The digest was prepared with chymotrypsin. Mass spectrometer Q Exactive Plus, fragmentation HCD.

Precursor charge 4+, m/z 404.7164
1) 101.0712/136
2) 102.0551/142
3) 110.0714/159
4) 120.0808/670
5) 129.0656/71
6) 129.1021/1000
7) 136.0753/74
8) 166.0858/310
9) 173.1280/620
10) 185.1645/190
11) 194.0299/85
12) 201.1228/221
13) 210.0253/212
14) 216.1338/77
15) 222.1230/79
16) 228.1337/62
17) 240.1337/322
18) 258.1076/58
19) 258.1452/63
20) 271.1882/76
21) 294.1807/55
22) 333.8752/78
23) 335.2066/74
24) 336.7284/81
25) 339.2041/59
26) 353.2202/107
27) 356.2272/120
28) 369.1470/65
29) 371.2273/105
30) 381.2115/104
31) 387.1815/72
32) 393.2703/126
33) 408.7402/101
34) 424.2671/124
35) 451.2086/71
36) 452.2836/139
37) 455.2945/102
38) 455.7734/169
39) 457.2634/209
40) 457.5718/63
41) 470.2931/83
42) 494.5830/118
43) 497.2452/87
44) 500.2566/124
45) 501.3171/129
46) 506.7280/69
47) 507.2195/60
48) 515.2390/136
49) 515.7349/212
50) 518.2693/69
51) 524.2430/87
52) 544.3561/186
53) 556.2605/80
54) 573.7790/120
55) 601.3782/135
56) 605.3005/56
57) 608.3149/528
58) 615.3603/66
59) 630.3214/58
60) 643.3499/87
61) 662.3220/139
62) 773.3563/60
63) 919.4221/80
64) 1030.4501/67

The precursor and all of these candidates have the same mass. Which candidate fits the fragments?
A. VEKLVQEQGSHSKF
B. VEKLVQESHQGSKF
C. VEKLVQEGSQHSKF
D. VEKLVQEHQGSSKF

It's A: VEKLVQEQGSHSKF. Matched b and y ion counts: 11 for A, 8 for B, 9 for C and 8 for D.

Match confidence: secure, 99%
Explained peaks: 101.0712 Q immonium, 102.0551 E immonium, 110.0714 H immonium, 120.0808 F immonium, 166.0858 y1, 201.1228 a2, 294.1807 y2, 339.2041 b3-H2O, 369.1470 internal-GSHS, 371.2273 internal-EKL, 381.2115 y3, 387.1815 y7-NH3²⁺, 451.2086 y8-H2O²⁺, 452.2836 b4-H2O, 470.2931 b4, 500.2566 y4-H2O, 515.2390 y9-H2O²⁺, 515.7349 y9-NH3²⁺, 518.2693 y4, 524.2430 y9²⁺, 573.7790 y10²⁺, 605.3005 y5, 630.3214 y11²⁺, 662.3220 y6, 773.3563 y7-NH3, 919.4221 y8, 1030.4501 y9-NH3